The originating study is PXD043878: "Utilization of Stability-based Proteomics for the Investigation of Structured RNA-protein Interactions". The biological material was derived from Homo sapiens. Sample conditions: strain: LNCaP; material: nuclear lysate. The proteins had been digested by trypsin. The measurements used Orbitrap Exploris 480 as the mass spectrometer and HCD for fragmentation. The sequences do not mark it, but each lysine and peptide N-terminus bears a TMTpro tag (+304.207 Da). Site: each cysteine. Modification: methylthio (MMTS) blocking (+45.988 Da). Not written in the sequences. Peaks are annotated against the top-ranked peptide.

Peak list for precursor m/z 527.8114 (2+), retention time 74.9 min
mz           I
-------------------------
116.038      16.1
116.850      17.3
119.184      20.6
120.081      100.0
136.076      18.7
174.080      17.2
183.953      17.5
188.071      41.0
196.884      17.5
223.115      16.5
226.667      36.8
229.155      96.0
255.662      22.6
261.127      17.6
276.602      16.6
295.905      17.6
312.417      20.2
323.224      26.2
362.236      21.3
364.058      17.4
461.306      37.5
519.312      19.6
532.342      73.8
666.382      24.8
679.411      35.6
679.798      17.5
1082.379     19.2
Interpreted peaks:
* 229.155 = y2
* 362.236 = b1
* 461.306 = b2
Suggested sequence: GVNGPPLP (prob. 25%)
Precursor neutral mass: 1053.608 Da